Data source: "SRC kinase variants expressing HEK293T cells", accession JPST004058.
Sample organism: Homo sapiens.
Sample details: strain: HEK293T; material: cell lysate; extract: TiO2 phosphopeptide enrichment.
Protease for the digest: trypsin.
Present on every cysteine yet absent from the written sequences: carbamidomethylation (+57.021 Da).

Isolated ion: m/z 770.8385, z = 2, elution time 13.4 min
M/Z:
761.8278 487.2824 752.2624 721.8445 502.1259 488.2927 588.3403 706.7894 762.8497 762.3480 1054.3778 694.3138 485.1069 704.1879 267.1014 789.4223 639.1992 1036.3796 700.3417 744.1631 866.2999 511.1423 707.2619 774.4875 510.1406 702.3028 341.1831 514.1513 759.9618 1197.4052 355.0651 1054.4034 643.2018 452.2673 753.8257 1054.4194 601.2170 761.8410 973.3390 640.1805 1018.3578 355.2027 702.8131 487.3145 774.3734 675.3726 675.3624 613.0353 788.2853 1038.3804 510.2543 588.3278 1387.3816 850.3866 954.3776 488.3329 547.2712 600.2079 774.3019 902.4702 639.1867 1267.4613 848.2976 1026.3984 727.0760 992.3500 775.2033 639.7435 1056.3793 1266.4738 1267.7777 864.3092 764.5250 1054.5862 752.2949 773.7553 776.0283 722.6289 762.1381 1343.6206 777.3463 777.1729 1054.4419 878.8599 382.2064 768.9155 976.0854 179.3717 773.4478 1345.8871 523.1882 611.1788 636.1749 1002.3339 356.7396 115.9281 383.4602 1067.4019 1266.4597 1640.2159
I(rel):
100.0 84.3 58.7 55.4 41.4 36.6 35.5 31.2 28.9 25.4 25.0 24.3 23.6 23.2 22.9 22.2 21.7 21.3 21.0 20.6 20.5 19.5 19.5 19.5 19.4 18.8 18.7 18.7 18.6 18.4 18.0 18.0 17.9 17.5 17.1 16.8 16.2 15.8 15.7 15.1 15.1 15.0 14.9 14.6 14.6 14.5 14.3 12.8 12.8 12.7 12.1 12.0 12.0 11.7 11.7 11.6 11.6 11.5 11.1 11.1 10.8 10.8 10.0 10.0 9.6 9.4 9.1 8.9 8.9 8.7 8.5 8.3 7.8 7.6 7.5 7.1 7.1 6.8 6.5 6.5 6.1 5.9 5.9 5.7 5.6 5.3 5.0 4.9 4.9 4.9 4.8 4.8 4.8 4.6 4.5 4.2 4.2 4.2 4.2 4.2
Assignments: 341.1831 (int(PDK)), 487.2824 (y4), 510.1406 (b3), 588.3403 (y5), 600.2079 (int(Y[Phospho]ELN)), 639.1867 (b4), 675.3624 (y6), 702.3028 (y11^2), 721.8445 (precursor-H3PO4^2), 752.2624 (b5), 761.8278 (precursor-H2O^2), 789.4223 (y7), 848.2976 (b6-H2O), 866.2999 (b6), 1036.3796 (b8-H2O), 1054.3778 (b8), 1266.4738 (b10)
Putative peptide: HEY[Phospho]ELNSTPDKK
Estimated confidence: very strong
Molecular formula: C63H98N17O26P; Theoretical neutral mass: 1539.6607 Da; Precursor error: +1.2 ppm; Matched intensity: 33%; Cleavages seen: 8 of 11; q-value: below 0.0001; Source protein: Protein TASOR (TASOR, Q9UK61); Protein positions: 812-823; Order not fixed by the main ion series: E2-Y3, P9-D10